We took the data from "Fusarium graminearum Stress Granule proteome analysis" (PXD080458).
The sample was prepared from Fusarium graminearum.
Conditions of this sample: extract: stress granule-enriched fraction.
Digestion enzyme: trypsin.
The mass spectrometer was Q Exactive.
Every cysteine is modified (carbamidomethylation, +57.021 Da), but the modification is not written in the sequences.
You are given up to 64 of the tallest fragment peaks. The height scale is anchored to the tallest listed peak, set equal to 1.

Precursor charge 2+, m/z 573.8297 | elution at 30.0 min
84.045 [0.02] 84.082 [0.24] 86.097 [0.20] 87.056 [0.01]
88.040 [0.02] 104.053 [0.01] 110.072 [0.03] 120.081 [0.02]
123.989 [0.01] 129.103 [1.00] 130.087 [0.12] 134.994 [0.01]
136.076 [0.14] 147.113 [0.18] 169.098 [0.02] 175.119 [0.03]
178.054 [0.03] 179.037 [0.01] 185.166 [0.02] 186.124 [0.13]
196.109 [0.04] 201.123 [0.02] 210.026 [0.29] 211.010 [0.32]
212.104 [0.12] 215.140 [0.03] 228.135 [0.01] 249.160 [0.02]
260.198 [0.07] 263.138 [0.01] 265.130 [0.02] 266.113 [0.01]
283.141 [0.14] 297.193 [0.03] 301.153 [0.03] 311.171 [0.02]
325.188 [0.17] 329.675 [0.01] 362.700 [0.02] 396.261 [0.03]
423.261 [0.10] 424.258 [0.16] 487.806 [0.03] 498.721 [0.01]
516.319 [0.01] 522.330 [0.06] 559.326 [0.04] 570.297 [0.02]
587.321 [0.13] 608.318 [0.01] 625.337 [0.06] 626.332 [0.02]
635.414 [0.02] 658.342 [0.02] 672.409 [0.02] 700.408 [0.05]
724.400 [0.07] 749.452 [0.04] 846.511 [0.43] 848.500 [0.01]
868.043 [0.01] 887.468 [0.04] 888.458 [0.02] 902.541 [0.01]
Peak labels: 147.113: y1 +K | 260.198: y2 +I | 423.261: y3 +Y | 522.330: y4 +V | 635.414: y5 +I | 749.452: y6 +N | 846.511: y7 +P | 487.806: y8(2+) +K | 516.319: y9(2+) +G | 301.153: b3 +DGK | 625.337: b6 +PNI | 724.400: b7 +V | 362.700: b7(2+) | 887.468: b8 +Y | 129.103: y1-H2O | 130.087: y1-NH3 | 283.141: b3-H2O | 88.040: a1 | 325.188: int PNI | 424.258: int PNIV | 587.321: int PNIVY | 700.408: int PNIVYI | 84.082: K-NH3 immonium | 86.097: L/I immonium | 87.056: N immonium | 136.076: Y immonium
Best candidate: DGKPNIVYIK
Reliability: very strong
Elemental formula: C53H87N13O15; Mass error: +0.3 ppm; Protein's organism: Gibberella zeae; Order not shown by the fragments: none